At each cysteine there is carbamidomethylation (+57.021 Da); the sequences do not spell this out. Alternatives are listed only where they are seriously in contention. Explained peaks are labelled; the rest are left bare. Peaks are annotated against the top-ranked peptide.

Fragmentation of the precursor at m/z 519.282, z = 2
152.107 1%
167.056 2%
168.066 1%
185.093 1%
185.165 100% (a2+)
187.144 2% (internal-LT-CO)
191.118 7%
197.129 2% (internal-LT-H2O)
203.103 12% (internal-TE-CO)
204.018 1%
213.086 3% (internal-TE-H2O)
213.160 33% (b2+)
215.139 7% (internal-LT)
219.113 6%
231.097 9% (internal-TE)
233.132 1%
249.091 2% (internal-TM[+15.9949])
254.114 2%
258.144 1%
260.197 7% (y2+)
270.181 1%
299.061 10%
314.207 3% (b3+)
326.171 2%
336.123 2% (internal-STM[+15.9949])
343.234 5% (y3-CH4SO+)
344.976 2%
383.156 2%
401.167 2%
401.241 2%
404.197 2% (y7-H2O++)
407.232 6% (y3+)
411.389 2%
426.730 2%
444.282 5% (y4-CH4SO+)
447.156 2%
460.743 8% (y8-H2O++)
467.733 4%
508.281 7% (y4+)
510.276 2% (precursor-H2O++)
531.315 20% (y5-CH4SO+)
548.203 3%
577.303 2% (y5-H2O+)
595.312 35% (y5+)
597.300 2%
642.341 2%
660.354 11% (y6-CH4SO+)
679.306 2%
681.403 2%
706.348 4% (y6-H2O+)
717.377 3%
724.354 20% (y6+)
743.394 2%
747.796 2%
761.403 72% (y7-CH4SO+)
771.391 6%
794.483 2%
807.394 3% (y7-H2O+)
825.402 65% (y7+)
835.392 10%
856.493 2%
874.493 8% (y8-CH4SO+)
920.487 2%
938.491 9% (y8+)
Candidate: VLTESTM[+15.9949]LK
How sure: 99%
Close rivals: none in contention
Modifications: oxidation on M7 | Molecular formula: C44H80N10O16S | Calculated monoisotopic mass: 1036.5474 Da | Explained intensity: 83% | Bond coverage: 7 of 8 | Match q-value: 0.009 | Observed mass: 1036.549 Da | Residues whose order the peaks leave open: L8-K9

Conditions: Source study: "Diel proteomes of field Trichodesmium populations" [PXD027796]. Sample conditions: organism: Trichodesmium; material: colonies of mixed morphology; setting: open ocean surface, subtropical Atlantic; extract: SDS protein extract, tryptic digest. Proteolysis: trypsin. The measurements were made on Q Exactive HF.